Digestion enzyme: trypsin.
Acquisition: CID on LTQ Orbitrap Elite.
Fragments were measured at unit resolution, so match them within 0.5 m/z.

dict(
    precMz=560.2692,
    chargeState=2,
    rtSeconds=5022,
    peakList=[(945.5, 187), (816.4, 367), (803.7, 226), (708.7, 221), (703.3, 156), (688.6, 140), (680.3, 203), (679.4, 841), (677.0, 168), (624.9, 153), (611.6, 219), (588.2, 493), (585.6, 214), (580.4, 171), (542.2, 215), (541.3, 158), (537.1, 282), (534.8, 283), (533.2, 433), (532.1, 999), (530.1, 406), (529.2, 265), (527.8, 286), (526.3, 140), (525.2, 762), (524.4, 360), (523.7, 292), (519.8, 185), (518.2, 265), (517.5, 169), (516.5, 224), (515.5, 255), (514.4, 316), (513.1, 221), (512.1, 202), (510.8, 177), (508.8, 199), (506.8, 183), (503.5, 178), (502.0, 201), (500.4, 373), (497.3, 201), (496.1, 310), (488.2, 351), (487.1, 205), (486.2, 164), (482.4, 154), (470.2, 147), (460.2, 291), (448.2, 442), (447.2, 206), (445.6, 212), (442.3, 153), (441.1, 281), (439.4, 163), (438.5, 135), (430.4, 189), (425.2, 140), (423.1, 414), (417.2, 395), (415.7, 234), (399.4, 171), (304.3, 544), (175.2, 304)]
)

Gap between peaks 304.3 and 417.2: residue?
Observed 112.9, residue mass 113.1, matched to leucine or isoleucine (L/I).

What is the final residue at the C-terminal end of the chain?
That is arginine (R).

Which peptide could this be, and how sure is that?
[Gln->pyro-Glu]-QLSEFDIER
Confidence: 99%
Other contenders: n/a

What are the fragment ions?
m/z 175.2: y(1)
m/z 304.3: y(2)
m/z 417.2: y(3)
m/z 423.1: b(4)-H2O
m/z 441.1: b(4)
m/z 448.2: y(7)++
m/z 532.1: y(4)
m/z 533.2: y(4) iso1
m/z 588.2: b(5)
m/z 679.4: y(5)
m/z 680.3: y(5) iso1
m/z 703.3: b(6)
m/z 816.4: b(7)
m/z 945.5: b(8)

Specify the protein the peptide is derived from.
CTTNBP2 N-terminal-like protein (CTTNBP2NL, Q9P2B4), residues 238 to 246.

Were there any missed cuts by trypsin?
No.

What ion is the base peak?
Peak at m/z 532.1, assigned y(4): the last 4 residues (DIER), charge 1+.

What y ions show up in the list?
y1, y2, y3, y4, y5 and y7.